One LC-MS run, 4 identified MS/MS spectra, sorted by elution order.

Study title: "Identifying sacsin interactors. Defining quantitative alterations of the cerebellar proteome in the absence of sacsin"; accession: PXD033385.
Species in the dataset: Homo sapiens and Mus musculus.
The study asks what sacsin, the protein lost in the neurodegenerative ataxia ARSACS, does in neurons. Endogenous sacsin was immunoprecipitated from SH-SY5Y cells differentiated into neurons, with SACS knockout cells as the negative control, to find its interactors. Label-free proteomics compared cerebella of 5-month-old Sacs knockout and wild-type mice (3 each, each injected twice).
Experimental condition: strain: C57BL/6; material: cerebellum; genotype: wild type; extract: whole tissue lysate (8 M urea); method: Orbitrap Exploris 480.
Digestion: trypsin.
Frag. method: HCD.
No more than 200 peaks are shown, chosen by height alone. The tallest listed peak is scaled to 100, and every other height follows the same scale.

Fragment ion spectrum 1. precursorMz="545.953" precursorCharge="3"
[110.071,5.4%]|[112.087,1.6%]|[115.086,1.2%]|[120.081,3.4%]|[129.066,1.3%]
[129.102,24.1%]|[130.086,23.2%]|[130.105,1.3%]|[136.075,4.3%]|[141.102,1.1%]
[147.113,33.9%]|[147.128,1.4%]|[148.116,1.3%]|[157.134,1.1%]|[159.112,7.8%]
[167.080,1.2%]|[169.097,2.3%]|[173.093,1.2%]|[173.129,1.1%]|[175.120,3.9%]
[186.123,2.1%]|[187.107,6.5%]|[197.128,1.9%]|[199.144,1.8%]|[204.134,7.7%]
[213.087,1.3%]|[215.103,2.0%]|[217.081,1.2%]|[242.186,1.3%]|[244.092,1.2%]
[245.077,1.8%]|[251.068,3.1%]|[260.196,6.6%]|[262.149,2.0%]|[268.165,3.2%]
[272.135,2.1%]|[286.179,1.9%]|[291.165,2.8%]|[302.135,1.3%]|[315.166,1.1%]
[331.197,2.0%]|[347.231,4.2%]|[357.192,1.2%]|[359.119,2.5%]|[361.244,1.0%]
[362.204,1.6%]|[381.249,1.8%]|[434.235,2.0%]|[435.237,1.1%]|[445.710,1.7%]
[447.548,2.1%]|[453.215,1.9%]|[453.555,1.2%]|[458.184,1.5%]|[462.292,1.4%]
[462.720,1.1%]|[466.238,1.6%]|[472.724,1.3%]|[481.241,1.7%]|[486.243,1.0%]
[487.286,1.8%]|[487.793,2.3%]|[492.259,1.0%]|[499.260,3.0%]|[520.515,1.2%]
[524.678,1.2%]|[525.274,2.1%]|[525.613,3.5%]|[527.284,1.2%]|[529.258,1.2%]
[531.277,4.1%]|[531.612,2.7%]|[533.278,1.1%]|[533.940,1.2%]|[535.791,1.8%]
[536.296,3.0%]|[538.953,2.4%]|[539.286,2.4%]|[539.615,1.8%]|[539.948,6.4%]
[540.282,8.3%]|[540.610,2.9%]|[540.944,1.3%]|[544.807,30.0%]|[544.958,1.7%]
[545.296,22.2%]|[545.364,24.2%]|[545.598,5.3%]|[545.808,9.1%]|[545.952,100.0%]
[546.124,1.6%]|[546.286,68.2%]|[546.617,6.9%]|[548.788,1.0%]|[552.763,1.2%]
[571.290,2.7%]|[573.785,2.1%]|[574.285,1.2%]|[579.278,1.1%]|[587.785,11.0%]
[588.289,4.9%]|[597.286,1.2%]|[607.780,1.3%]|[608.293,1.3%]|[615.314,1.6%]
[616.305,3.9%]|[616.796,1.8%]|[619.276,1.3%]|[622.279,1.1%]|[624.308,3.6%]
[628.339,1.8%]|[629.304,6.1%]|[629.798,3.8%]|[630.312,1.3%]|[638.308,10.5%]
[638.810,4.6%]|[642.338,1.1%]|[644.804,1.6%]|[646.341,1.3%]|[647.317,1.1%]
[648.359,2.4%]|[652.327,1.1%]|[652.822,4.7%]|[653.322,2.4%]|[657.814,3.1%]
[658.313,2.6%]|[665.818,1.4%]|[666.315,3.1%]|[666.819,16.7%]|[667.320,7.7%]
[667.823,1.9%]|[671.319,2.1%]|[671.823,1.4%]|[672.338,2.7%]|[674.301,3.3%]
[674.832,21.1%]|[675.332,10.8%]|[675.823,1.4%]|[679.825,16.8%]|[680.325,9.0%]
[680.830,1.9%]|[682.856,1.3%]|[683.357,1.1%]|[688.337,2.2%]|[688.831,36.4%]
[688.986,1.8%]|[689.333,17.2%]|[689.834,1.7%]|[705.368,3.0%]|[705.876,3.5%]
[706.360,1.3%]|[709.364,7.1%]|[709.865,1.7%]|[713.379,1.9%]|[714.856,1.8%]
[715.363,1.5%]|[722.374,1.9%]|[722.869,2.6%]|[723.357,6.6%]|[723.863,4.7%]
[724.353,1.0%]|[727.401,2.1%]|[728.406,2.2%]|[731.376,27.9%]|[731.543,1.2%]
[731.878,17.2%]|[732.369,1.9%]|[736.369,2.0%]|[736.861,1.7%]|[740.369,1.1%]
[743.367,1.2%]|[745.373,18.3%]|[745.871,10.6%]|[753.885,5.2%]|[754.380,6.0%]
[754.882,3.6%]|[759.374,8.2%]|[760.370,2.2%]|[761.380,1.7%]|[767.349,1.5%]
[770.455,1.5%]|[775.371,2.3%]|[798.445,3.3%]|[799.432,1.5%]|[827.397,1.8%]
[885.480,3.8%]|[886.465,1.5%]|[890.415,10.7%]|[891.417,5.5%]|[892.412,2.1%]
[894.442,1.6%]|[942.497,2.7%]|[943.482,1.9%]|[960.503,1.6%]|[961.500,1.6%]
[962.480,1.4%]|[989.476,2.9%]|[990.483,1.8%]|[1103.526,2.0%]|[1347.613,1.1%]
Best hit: RDLNFERGGETTLK, almost certain, 99%
Mods: none; Backbone bonds with an ion: 10 of 13; Observed mass: 1634.837 Da; Order not shown by the fragments: L3-N4, F5-E6, G9-E10
Annotation: 112.087 [imm(R-NH3)]; 120.081 [imm(F)]; 129.102 [y1-H2O]; 130.086 [y1-NH3]; 130.105 [y1-H2O isotope]; 147.113 [y1]; 148.116 [y1 isotope]; 242.186 [y2-H2O]; 244.092 [internal GGE]; 260.196 [y2]; 272.135 [b2]; 361.244 [y3]; 462.292 [y4]; 466.238 [b7^2+]; 486.243 [b8-NH3^2+]; 499.260 [b4]; 539.948 [precursor-H2O^3+]; 540.282 [precursor-NH3^3+]; 545.952 [precursor^3+]; 546.286 [precursor^3+ isotope]; 546.617 [precursor^3+ 2nd isotope]; 587.785 [b10^2+]; 588.289 [b10^2+ isotope]; 629.304 [b5-NH3]; 629.798 [b11-NH3^2+]; 630.312 [b5-NH3 isotope]; 638.308 [b11^2+]; 638.810 [b11^2+ isotope]; 648.359 [y6]; 679.825 [b12-H2O^2+]; 680.325 [b12-H2O^2+ isotope]; 680.830 [b12-H2O^2+ 2nd isotope]; 682.856 [y12^2+]; 683.357 [y12^2+ isotope]; 688.831 [b12^2+]; 689.333 [b12^2+ isotope]; 689.834 [b12^2+ 2nd isotope]; 705.368 [y7]; 731.376 [y13-H2O^2+]; 731.878 [y13-H2O^2+ isotope]; 736.369 [b13-H2O^2+]; 736.861 [b13-NH3^2+]; 740.369 [y13^2+]; 745.373 [b13^2+]; 745.871 [b13^2+ isotope]; 775.371 [b6]
Likely also present: VSVDENVMSTHSTAR/3 at m/z 544.93, with 175.120 [y1]; 187.107 [b2]; 434.235 [y4]; 571.290 [y5]; 672.338 [y6]; 759.374 [y7]; 890.415 [y8]; 989.476 [y9]; 1103.526 [y10]

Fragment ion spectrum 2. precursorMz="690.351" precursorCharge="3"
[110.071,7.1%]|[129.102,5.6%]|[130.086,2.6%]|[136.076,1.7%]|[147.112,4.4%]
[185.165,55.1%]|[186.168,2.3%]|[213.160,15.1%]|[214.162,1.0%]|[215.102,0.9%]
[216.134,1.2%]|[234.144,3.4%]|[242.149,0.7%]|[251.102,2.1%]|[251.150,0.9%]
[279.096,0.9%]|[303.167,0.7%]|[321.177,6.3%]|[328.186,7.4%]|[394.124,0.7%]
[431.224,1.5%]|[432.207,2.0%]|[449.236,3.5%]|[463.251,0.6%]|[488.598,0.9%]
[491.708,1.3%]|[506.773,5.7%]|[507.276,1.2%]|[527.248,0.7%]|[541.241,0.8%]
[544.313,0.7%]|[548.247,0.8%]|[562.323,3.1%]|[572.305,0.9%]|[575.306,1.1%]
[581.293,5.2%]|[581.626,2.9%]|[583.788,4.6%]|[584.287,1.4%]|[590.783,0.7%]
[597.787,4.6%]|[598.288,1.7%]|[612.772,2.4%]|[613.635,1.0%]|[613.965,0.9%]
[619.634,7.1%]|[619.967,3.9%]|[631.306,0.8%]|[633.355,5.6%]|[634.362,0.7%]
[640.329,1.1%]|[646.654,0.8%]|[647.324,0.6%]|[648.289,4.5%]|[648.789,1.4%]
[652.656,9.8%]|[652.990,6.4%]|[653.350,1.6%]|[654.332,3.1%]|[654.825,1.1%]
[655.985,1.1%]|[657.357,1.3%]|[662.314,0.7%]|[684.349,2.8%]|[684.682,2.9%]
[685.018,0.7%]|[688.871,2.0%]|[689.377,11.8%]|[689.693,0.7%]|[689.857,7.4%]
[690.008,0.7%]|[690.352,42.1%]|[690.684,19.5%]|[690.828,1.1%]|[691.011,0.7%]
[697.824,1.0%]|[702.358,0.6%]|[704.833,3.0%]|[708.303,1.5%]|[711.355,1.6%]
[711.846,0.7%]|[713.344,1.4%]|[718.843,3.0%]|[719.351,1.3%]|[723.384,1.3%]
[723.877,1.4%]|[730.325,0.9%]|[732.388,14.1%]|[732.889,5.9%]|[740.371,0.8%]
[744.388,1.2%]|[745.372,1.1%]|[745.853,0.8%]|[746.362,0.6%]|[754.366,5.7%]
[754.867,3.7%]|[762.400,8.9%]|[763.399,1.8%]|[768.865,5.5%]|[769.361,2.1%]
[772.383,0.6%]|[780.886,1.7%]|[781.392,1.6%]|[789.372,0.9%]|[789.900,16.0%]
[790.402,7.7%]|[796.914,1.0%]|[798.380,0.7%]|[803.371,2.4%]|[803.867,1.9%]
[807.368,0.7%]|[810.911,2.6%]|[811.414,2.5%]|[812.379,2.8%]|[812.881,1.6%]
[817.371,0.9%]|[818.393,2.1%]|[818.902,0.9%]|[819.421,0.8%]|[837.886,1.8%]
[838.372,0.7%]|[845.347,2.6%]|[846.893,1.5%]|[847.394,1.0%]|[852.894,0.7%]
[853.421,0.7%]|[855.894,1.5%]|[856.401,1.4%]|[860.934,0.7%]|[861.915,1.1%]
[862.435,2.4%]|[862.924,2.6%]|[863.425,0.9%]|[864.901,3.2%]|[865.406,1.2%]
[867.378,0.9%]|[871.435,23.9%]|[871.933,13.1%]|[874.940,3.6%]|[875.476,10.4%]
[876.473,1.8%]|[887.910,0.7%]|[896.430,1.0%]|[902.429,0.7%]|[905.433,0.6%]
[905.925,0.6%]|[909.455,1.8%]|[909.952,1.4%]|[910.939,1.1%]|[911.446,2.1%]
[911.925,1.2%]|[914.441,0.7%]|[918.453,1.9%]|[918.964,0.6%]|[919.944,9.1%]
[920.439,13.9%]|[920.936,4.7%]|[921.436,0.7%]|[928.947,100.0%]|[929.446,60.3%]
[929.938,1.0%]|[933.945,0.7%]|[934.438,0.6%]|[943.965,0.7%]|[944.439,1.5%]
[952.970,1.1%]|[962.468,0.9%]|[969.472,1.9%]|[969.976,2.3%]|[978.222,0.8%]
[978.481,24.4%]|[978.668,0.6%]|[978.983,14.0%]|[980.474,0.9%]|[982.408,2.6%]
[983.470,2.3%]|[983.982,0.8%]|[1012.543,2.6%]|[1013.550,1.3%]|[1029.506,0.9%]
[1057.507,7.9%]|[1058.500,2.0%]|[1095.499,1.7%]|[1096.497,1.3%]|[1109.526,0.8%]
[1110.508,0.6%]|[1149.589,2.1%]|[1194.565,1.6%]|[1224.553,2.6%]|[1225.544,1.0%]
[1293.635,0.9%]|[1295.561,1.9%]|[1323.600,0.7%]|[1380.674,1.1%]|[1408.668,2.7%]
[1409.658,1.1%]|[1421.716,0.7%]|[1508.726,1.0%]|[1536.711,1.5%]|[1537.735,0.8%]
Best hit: LVDYDSARHHLEALQSSK, almost certain, 99%
Mods: none; Backbone bonds with an ion: 16 of 17; Observed mass: 2068.031 Da; Order not shown by the fragments: S6-A7
Annotation: 110.071 [imm(H)]; 129.102 [y1-H2O]; 130.086 [y1-NH3]; 136.076 [imm(Y)]; 147.112 [y1]; 185.165 [a2]; 186.168 [a2 isotope]; 213.160 [b2]; 214.162 [b2 isotope]; 215.102 [internal VD]; 216.134 [y2-H2O]; 234.144 [y2]; 242.149 [internal LQ]; 251.102 [internal DY-CO]; 251.150 [internal HL]; 279.096 [internal DY]; 303.167 [y3-H2O]; 321.177 [y3]; 328.186 [b3]; 394.124 [internal DYD]; 431.224 [y4-H2O]; 432.207 [y4-NH3]; 449.236 [y4]; 506.773 [y9^2+]; 507.276 [y9^2+ isotope]; 544.313 [y5-H2O]; 562.323 [y5]; 575.306 [y10^2+]; 581.293 [y15^3+]; 581.626 [y15^3+ isotope]; 597.787 [b10^2+]; 598.288 [b10^2+ isotope]; 619.634 [y16^3+]; 619.967 [y16^3+ isotope]; 633.355 [y6]; 634.362 [y6 isotope]; 652.656 [y17^3+]; 652.990 [y17^3+ isotope]; 653.350 [y11^2+]; 654.332 [b11^2+]; 684.349 [precursor-H2O^3+]; 684.682 [precursor-H2O^3+ isotope]; 685.018 [precursor-H2O^3+ 2nd isotope]; 690.352 [precursor^3+]; 690.684 [precursor^3+ isotope]; 718.843 [b12^2+]; 719.351 [b12^2+ isotope]; 723.384 [y13-H2O^2+]; 723.877 [y13-NH3^2+]; 732.388 [y13^2+]; 732.889 [y13^2+ isotope]; 744.388 [y7-H2O]; 745.372 [y7-NH3]; 745.853 [b13-NH3^2+]; 754.366 [b13^2+]; 754.867 [b13^2+ isotope]; 762.400 [y7]; 763.399 [y7 isotope]; 789.900 [y14^2+]; 790.402 [y14^2+ isotope]; 810.911 [b14^2+]; 811.414 [b14^2+ isotope]; 862.435 [y15-H2O^2+]; 862.924 [y15-NH3^2+]; 863.425 [y15-NH3^2+ isotope]; 871.435 [y15^2+]; 871.933 [y15^2+ isotope]; 874.940 [b15^2+]; 875.476 [y8]; 876.473 [y8 isotope]; 902.429 [b8-H2O]; 909.455 [b16-H2O^2+]; 909.952 [b16-H2O^2+ isotope]; 918.453 [b16^2+]; 919.944 [y16-H2O^2+]; 920.439 [b8]; 921.436 [b8 isotope]; 928.947 [y16^2+]; 929.446 [y16^2+ isotope]; 952.970 [b17-H2O^2+]; 969.472 [y17-H2O^2+]; 969.976 [y17-H2O^2+ isotope]; 978.481 [y17^2+]; 978.983 [y17^2+ isotope]; 1012.543 [y9]; 1013.550 [y9 isotope]; 1029.506 [a9]; 1057.507 [b9]; 1149.589 [y10]; 1194.565 [b10]

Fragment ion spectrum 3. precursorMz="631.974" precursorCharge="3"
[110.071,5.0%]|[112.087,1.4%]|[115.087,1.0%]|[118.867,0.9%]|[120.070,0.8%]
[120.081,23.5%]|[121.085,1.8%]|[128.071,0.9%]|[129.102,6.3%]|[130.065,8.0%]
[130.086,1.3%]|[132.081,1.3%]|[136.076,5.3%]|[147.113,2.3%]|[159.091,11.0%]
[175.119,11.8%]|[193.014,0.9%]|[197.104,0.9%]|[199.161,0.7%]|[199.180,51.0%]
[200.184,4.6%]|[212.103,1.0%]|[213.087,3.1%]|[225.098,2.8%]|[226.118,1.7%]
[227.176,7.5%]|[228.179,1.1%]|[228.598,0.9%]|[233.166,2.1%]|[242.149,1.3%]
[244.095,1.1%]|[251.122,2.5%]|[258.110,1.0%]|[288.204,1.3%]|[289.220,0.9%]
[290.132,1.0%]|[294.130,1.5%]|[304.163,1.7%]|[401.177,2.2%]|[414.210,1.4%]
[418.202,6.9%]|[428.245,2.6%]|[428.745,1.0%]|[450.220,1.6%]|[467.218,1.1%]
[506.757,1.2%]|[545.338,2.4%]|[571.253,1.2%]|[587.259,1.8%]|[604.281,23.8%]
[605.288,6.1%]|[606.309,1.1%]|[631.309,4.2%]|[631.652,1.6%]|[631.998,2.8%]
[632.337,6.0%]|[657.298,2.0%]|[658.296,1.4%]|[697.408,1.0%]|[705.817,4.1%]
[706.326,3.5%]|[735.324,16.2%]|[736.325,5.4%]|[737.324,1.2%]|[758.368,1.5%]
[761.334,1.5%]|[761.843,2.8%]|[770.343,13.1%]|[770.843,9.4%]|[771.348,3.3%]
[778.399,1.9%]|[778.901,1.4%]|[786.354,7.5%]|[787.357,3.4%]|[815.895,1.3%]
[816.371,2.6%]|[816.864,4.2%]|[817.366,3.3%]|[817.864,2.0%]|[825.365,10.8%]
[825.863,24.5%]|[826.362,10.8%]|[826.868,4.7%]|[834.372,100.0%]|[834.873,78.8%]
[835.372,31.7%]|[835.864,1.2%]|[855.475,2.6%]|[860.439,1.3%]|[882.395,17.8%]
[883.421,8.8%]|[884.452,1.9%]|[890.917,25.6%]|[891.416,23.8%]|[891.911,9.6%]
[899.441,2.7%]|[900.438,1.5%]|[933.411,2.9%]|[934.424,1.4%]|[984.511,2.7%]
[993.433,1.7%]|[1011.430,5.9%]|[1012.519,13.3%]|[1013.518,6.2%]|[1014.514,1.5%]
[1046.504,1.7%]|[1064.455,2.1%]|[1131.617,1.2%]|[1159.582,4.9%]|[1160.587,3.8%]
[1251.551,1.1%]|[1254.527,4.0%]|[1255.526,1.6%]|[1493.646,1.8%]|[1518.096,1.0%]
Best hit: LIQERGWEFMWNER, almost certain, 99%
Mods: none; Backbone bonds with an ion: 13 of 13; Observed mass: 1892.900 Da; Order not shown by the fragments: none
Annotation: 112.087 [imm(R-NH3)]; 120.081 [imm(F)]; 121.085 [imm(F) isotope]; 159.091 [imm(W)]; 175.119 [y1]; 199.180 [a2]; 200.184 [a2 isotope]; 227.176 [b2]; 228.179 [b2 isotope]; 242.149 [internal IQ]; 244.095 [internal NE]; 258.110 [internal QE]; 294.130 [y4-NH3^2+]; 304.163 [y2]; 401.177 [y3-NH3]; 414.210 [internal QER]; 418.202 [y3]; 506.757 [b8^2+]; 587.259 [y4-NH3]; 604.281 [y4]; 605.288 [y4 isotope]; 697.408 [b6]; 705.817 [y10^2+]; 735.324 [y5]; 736.325 [y5 isotope]; 737.324 [y5 2nd isotope]; 761.334 [y11-H2O^2+]; 761.843 [y11-NH3^2+]; 770.343 [y11^2+]; 770.843 [y11^2+ isotope]; 771.348 [y11^2+ 2nd isotope]; 825.365 [y12-H2O^2+]; 825.863 [y12-NH3^2+]; 826.362 [y12-NH3^2+ isotope]; 826.868 [y12-NH3^2+ 2nd isotope]; 834.372 [y12^2+]; 834.873 [y12^2+ isotope]; 835.372 [y12^2+ 2nd isotope]; 882.395 [y6]; 890.917 [y13^2+]; 891.416 [y13^2+ isotope]; 891.911 [y13^2+ 2nd isotope]; 993.433 [y7-H2O]; 1011.430 [y7]; 1012.519 [b8]; 1013.518 [b8 isotope]; 1014.514 [b8 2nd isotope]; 1159.582 [b9]; 1160.587 [b9 isotope]; 1254.527 [y9]; 1255.526 [y9 isotope]

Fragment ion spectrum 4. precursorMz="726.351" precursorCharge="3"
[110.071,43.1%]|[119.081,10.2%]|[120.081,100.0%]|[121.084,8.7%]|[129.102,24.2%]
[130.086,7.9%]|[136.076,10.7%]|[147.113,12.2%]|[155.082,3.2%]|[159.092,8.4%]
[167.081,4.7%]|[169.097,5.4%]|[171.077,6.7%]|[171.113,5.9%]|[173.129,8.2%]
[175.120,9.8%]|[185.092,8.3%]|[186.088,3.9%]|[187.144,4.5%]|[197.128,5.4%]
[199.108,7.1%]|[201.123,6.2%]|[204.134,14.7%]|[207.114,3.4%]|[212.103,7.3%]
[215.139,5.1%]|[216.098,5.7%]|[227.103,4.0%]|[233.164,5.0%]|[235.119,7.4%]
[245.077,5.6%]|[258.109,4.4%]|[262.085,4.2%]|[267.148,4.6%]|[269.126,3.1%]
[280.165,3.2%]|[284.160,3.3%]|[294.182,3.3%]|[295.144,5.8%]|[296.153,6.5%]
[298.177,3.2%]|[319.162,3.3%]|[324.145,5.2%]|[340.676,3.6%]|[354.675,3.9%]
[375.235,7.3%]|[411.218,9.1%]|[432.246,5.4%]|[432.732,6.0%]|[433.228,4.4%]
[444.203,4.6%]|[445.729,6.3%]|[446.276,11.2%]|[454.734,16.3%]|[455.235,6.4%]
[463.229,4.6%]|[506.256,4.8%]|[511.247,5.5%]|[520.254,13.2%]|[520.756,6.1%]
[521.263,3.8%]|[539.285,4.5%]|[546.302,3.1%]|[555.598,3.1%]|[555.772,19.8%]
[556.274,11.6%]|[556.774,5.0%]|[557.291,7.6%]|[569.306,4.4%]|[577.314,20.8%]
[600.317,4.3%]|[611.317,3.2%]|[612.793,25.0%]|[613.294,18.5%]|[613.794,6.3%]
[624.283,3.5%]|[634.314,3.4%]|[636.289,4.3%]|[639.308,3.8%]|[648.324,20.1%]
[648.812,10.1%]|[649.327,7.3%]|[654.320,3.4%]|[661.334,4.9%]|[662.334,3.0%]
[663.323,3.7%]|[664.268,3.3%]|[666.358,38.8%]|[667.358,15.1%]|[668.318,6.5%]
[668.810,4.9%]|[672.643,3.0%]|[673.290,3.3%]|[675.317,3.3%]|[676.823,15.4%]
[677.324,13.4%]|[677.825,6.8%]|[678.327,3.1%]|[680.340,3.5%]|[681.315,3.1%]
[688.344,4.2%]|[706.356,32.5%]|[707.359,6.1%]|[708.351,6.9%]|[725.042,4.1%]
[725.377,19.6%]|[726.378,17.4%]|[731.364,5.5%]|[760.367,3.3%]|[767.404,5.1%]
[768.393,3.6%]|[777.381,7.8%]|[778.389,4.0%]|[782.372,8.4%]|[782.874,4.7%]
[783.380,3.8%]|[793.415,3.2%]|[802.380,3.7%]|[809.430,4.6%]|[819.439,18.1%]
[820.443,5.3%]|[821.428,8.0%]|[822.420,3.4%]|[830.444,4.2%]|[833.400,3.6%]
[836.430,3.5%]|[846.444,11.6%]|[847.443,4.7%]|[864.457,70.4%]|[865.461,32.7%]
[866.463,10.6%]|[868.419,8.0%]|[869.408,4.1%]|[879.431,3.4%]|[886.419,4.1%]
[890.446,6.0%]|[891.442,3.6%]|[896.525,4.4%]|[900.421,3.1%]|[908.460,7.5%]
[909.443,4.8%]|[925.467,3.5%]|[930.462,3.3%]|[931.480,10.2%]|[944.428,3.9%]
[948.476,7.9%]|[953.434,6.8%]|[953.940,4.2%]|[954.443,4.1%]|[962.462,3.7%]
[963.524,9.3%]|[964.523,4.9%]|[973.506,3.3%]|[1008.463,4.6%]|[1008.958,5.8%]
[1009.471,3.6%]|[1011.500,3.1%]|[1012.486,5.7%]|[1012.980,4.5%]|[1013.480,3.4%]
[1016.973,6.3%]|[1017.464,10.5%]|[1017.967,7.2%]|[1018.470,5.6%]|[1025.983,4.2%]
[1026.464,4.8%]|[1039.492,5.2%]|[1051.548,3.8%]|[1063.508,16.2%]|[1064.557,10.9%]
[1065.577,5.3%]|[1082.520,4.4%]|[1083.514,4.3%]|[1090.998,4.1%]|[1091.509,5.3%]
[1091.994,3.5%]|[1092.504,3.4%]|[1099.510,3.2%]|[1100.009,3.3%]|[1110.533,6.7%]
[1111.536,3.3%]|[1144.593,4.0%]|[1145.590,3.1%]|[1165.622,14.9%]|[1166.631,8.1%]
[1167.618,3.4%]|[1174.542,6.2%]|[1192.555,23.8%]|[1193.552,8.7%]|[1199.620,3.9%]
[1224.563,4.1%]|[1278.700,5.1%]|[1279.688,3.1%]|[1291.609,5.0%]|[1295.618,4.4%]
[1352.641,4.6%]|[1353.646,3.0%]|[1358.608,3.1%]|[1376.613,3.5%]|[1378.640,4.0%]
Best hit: TSSPAIQNSVEDELEMATVR, almost certain, 99%
Mods: none; Backbone bonds with an ion: 13 of 19; Observed mass: 2176.031 Da; Order not shown by the fragments: T1-A5, Q7-N8, T18-V19
Annotation: 171.077 [b2-H2O]; 175.120 [y1]; 258.109 [b3-H2O]; 375.235 [y3]; 444.203 [b5]; 446.276 [y4]; 539.285 [b6-H2O]; 557.291 [b6]; 577.314 [y5]; 611.317 [internal PAIQNS]; 668.318 [b7-NH3]; 681.315 [y12-NH3^2+]; 688.344 [y6-H2O]; 706.356 [y6]; 707.359 [y6 isotope]; 782.372 [b8-NH3]; 783.380 [b8-NH3 isotope]; 802.380 [y14-NH3^2+]; 819.439 [y7]; 820.443 [y7 isotope]; 868.419 [b9-H2O]; 869.408 [b9-NH3]; 886.419 [b9]; 930.462 [y8-H2O]; 948.476 [y8]; 1063.508 [y9]; 1174.542 [y10-H2O]; 1192.555 [y10]; 1193.552 [y10 isotope]; 1291.609 [y11]; 1358.608 [b13]; 1378.640 [y12]